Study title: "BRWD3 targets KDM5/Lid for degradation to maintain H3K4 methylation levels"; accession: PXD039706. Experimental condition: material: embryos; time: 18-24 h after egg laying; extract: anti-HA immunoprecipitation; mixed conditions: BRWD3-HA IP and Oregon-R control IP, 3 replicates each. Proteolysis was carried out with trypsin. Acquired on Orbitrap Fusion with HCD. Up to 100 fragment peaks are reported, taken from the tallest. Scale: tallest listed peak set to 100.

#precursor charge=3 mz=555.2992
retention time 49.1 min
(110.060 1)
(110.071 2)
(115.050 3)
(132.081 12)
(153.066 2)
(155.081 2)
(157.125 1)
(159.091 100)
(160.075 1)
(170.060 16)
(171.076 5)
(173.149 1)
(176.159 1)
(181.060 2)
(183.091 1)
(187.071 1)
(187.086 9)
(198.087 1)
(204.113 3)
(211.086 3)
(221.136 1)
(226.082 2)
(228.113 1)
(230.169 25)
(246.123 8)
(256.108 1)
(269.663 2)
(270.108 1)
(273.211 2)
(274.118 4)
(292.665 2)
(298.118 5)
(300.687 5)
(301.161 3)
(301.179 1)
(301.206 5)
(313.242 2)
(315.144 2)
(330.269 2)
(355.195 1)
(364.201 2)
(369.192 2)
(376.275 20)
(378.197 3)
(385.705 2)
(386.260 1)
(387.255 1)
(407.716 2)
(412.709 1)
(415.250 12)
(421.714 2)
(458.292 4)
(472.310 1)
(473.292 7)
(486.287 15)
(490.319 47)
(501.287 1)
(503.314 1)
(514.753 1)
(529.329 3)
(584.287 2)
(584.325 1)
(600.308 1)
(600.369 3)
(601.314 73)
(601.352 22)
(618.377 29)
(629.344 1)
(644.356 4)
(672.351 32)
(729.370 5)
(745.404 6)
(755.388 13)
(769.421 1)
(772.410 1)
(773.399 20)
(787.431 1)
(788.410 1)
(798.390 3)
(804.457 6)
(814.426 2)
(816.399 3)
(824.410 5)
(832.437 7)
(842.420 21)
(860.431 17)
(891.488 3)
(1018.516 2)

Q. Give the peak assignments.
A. immonium W = 159.091; b4 = 601.314; y2 = 490.319; b5 = 672.351; y3 = 618.377; tag ion = 230.169; y3-NH3 = 601.352; b7-H2O = 842.420; y1 = 376.275; b6 = 773.399; b7 = 860.431; b3 = 486.287; b6-H2O = 755.388; b2 = 415.250; internal SW-CO = 246.123; a7 = 832.437; y2-NH3 = 473.292; y4 = 804.457; a6 = 745.404; b1 = 301.206; a3 = 458.292; a5 = 644.356; internal SW = 274.118; y5 = 891.488; y3-H2O = 600.369; a1 = 273.211; b4-NH3 = 584.287; internal WQ = 315.144; internal SW-H2O = 256.108; internal AD = 187.071; y2-H2O = 472.310; y4-NH3 = 787.431; y3-NH3^2 = 301.179; a2 = 387.255

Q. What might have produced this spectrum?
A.
1. [+229.1629]-ANADATSWQNK[+229.1629] | almost certain, 99%

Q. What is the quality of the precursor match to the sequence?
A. Against the calculated m/z of 555.2983, the error is +1.6 ppm.